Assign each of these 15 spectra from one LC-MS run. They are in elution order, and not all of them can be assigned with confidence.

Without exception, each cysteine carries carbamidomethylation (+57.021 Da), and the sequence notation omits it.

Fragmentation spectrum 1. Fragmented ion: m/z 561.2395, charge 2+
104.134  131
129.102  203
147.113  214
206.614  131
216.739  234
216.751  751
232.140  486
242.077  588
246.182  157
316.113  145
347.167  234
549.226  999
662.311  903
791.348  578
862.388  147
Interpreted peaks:
y2	232.140
b3-H2O	242.077
y3	347.167
y5	549.226
y6	662.311
y7	791.348
y8	862.388
Call: DGSAEISDN(+0.98)GR (0.99)

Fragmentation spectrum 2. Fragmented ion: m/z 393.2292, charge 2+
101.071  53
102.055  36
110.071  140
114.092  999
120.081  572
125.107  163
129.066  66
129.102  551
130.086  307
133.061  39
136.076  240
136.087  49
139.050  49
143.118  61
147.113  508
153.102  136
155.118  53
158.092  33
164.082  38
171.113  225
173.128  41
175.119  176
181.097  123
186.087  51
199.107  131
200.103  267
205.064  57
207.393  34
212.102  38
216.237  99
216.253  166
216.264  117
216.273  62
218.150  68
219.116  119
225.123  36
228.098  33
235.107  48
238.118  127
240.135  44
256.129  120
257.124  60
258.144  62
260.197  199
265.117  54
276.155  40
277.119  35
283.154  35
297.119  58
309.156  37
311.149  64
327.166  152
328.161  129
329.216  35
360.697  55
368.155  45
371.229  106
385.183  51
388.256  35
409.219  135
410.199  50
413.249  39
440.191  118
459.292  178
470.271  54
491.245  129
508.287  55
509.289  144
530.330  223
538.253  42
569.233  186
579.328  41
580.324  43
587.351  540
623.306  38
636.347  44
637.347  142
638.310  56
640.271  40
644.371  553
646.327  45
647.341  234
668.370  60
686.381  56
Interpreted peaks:
Q immonium	101.071
a1	114.092
internal-GA	129.066
y1-H2O	129.102
y1-NH3	130.086
y1	147.113
a2	171.113
b2-H2O	181.097
internal-GGA	186.087
b2	199.107
internal-AQ	200.103
b3-H2O	238.118
b3	256.129
internal-GGAA	257.124
y2	260.197
b4-H2O	309.156
b4	327.166
internal-GAAQ	328.161
y3-NH3	371.229
y3	388.256
y4	459.292
y5	530.330
y6	587.351
y7	644.371
Call: (+42.01)-VGGAAQIK (0.80)

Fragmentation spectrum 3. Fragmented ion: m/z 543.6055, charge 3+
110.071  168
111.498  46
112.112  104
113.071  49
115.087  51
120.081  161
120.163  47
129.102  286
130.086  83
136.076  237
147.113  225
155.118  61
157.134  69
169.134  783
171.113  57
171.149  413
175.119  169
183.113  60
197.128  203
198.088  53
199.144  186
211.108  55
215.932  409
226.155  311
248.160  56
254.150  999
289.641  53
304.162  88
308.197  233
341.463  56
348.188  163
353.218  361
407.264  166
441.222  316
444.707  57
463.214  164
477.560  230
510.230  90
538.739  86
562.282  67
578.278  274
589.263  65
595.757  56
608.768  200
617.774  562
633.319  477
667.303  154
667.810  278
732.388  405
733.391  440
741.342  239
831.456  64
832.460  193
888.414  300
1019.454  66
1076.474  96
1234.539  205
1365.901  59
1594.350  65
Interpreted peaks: none made
Call: no confident match

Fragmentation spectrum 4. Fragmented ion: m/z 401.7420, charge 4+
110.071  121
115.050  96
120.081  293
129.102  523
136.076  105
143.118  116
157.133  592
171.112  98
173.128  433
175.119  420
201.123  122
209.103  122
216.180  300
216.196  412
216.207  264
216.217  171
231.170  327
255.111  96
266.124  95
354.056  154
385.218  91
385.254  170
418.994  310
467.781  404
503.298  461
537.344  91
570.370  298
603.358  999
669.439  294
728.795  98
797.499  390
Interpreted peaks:
H immonium	110.071
b2	115.050
internal-VA-CO	143.118
internal-VA	171.112
internal-LS-CO	173.128
y1	175.119
internal-LS	201.123
internal-AH	209.103
internal-HQ	266.124
y3	385.254
y8²⁺	467.781
y9²⁺	503.298
y5	570.370
y11²⁺	603.358
y6	669.439
y7	797.499
Call: GGVALSIAHQVGKPLR selected as M+1 (0.99)

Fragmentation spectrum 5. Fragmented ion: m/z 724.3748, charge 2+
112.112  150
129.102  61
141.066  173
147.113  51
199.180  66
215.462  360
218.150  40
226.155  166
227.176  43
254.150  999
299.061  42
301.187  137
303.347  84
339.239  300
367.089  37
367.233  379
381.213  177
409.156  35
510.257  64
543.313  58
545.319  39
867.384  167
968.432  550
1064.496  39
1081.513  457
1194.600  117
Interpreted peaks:
y1-H2O	129.102
b2	141.066
y1	147.113
internal-LI-CO	199.180
y2	218.150
a3	226.155
internal-LI	227.176
b3	254.150
a4	339.239
b4	367.233
y3	381.213
y4	510.257
y7	867.384
y8	968.432
y9-NH3	1064.496
y9	1081.513
y10	1194.600
Call: (+26.02)-GGLILTNNEEYAK (0.85)

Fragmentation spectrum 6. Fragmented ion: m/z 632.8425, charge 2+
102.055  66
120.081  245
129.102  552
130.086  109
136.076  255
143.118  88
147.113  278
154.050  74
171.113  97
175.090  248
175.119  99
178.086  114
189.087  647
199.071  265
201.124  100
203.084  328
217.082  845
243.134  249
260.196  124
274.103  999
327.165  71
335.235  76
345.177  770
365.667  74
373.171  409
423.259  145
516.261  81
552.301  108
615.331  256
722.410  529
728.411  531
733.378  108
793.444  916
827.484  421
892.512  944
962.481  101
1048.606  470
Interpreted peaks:
a1	102.055
y1-H2O	129.102
y1-NH3	130.086
Y immonium	136.076
internal-VA-CO	143.118
y1	147.113
internal-VA	171.113
a2	189.087
b2-H2O	199.071
b2	217.082
internal-IE	243.134
y2	260.196
b3	274.103
a4	345.177
b4	373.171
y3	423.259
y4	552.301
y6	722.410
y7	793.444
y8	892.512
y10	1048.606
Call: (+42.01)-SSGVVAGIEYIK (0.80)

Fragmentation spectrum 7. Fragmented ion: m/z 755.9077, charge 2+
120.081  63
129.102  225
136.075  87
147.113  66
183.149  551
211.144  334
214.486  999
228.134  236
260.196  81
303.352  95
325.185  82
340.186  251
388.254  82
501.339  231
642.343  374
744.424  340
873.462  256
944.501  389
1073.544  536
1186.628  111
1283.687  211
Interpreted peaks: none made
Call: no peptide assigned

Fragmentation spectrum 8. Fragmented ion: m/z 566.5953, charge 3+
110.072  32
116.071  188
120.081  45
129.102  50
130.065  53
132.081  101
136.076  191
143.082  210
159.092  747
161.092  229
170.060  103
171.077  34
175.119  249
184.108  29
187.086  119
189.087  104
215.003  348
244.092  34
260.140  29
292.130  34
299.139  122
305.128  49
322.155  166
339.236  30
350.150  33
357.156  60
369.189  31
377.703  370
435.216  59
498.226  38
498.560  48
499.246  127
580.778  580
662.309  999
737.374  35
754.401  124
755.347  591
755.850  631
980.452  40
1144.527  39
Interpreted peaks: none made
Call: no confident match

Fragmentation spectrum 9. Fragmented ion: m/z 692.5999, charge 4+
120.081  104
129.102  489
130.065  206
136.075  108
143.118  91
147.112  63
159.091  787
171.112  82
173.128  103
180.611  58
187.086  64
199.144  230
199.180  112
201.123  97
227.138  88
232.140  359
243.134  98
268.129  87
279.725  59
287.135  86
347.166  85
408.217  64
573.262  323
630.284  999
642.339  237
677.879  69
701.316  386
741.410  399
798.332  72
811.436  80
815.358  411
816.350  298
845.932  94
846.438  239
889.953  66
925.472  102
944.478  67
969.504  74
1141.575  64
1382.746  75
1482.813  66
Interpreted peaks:
internal-AV-CO	143.118
W immonium	159.091
internal-AV	171.112
internal-VV	199.144
y2	232.140
internal-IE	243.134
y5²⁺	287.135
y3	347.166
y5	573.262
y6	630.284
b11²⁺	642.339
y7	701.316
b13²⁺	741.410
y8-NH3	798.332
y8	815.358
b12	1382.746
Call: IKN(+0.98)GKIENWQAVVPSTWNAGPEDGR (0.65) / IKNGKIEN(+0.98)WQAVVPSTWNAGPEDGR (0.10)
These differ only in where the modification sits.

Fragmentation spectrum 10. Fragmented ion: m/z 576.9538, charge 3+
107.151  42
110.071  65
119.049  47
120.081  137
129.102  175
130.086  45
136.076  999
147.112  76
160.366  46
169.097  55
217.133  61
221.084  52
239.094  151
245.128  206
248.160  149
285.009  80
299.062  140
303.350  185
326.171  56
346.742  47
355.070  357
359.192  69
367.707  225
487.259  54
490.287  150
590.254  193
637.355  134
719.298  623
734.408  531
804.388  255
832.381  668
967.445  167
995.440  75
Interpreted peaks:
F immonium	120.081
y1-H2O	129.102
y1-NH3	130.086
Y immonium	136.076
y1	147.112
internal-PF-CO	217.133
internal-PF	245.128
y2	248.160
y3-H2O	359.192
y6²⁺	367.707
y4	490.287
b4	590.254
y5	637.355
b5	719.298
y6	734.408
a6	804.388
b6	832.381
a7	967.445
b7	995.440
Call: (+42.01)-RFEDELYPFIETK (0.75)

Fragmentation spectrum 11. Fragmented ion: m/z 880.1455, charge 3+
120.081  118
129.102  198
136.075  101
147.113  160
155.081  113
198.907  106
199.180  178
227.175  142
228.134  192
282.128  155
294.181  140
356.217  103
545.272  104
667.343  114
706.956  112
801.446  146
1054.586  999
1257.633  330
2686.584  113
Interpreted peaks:
y1-H2O	129.102
y1	147.113
internal-PG	155.081
a2	199.180
b2	227.175
internal-VQ	228.134
b3	356.217
y7	801.446
y10	1054.586
b11	1257.633
Call: ILEIDEKDMVAVVQPGVINADLQK selected as M+1 (0.90)

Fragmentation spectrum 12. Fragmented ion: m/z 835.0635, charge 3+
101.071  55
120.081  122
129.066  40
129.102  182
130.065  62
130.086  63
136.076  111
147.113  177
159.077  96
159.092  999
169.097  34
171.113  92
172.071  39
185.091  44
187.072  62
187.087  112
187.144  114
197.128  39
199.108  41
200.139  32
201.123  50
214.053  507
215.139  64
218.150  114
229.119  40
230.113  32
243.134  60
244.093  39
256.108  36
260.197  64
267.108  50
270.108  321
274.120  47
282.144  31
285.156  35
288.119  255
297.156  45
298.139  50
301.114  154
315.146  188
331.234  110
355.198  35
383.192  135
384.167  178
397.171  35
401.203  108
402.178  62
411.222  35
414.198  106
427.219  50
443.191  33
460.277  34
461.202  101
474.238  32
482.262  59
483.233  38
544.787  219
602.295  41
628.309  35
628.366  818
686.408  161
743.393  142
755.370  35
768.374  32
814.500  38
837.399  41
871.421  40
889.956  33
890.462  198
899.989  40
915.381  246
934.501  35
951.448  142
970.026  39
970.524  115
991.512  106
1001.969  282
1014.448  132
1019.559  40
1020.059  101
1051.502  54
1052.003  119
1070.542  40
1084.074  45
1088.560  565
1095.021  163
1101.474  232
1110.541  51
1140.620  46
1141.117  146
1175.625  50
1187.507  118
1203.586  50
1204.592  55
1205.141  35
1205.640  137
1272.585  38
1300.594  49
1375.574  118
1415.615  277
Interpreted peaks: none made
Call: no reliable match

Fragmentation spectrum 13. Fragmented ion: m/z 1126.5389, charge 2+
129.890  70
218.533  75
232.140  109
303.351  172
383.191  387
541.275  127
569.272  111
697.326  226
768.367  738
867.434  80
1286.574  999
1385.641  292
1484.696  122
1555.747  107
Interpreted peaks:
y2	232.140
b3	383.191
a4	541.275
b4	569.272
b5	697.326
b6	768.367
b7	867.434
y12	1286.574
y13	1385.641
y15	1555.747
Call: (+26.02)-IENWQAVVPSTWNAGPEDGR (0.40)

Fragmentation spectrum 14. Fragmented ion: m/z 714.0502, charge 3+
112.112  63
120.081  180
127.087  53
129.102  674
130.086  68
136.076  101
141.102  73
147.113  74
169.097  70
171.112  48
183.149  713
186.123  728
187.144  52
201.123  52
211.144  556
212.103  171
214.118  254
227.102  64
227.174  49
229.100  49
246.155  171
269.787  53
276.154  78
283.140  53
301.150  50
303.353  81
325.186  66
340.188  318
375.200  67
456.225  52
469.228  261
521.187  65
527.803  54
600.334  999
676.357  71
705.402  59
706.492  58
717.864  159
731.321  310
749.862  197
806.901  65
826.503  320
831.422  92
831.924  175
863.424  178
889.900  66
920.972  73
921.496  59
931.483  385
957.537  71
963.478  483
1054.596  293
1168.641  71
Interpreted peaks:
a1	112.112
F immonium	120.081
y1-H2O	129.102
y1-NH3	130.086
y1	147.113
a2	183.149
b2	211.144
internal-NP	212.103
internal-LI	227.174
internal-PM	229.100
y2	276.154
internal-IPN	325.186
b3	340.188
internal-NPML	456.225
b4	469.228
internal-EEFD	521.187
y9²⁺	527.803
y5	600.334
y12²⁺	705.402
b6	731.321
y7	826.503
y8	957.537
y9	1054.596
y10	1168.641
Call: (+26.02)-LAEEFDIKNPMLIPNIEK (0.90)

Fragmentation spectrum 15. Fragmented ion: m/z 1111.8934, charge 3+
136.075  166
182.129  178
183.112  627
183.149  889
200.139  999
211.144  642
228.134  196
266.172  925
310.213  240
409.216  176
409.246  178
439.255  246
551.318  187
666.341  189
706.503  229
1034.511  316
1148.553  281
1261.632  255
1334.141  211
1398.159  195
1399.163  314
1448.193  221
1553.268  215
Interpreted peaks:
Y immonium	136.075
b2-NH3	211.144
internal-VPI	310.213
y3	409.246
internal-PIVE	439.255
y5	551.318
y6	666.341
y10	1034.511
y11	1148.553
y12	1261.632
y23²⁺	1334.141
y25²⁺	1448.193
y27²⁺	1553.268
Call: KVPIVEEEYLMDLFLN(+0.98)HINPGVDDAAYVK selected as M+1 (0.80) / KVPIVEEEYLMDLFLNHINPGVDDAAYVK selected as M+2 (0.05)
Either deamidation, or the instrument picked a heavier isotope.

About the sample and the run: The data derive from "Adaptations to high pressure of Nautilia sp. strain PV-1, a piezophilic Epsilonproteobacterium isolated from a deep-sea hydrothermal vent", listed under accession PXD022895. Species: Nautilia sp. PV-1. Sample conditions: strain: PV-1; material: cells; genome: NZ_CP026530. Proteolysis was carried out with trypsin. Source instrument: Q Exactive HF.